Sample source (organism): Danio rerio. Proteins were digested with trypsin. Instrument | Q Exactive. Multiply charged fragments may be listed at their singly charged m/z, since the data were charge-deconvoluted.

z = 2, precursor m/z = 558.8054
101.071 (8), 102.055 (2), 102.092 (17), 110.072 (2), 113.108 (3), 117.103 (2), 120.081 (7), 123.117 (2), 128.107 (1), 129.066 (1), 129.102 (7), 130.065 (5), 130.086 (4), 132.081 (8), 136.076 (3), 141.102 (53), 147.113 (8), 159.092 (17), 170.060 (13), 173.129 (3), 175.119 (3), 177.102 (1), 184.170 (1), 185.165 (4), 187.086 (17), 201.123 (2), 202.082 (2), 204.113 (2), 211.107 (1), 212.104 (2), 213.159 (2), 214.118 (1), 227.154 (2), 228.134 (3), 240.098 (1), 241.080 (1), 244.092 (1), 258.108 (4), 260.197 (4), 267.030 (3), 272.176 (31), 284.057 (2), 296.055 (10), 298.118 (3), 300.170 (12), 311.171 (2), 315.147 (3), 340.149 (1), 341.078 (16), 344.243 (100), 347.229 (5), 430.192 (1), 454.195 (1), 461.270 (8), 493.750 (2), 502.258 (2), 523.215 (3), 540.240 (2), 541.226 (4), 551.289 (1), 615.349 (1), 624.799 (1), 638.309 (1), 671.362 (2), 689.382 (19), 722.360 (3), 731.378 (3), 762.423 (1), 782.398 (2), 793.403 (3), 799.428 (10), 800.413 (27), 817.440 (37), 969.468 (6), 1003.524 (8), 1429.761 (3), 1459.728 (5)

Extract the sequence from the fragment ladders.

The precursor, m/z 558.8054 with charge state 2+, has neutral mass 1115.596 Da.

For the y series, read from the C-terminus and start from water plus a proton (19.018):
y1 147.113: +128.095 = K
y2 260.197: +113.084 = L/I
y3 347.229: +87.032 = S
y4 461.270: +114.041 = N
y6 689.382: +228.112 = a gap that could be D + L/I, or E + V, or M + P
y7 817.440: +128.058 = Q
y8 1003.524: +186.084 = W
Subtract the last y ion from the whole peptide (MH+): 113.08 = L/I

What the steps support is LWQ{228.112}NSLK; they leave the rest open. Mass does not tell L from I, so L stands for either.

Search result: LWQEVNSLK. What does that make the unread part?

EV accounts for the 228.112 gap (calc. 228.111).
The whole peptide comes to 1115.598 Da, against 1115.596 measured.

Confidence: 0.99
Ions assigned:
* 147.113 = y1
* 260.197 = y2
* 347.229 = y3
* 461.270 = y4
* 689.382 = y6
* 817.440 = y7
* 1003.524 = y8
* 300.170 = b2
* 129.102 = y1-H2O
* 130.086 = y1-NH3
* 799.428 = y7-H2O
* 800.413 = y7-NH3
* 493.750 = y8-NH3^2+
* 540.240 = b4-NH3
* 272.176 = a2
* 430.192 = internal EVNS
* 101.071 = imm. Q
* 102.055 = imm. E
* 159.092 = imm. W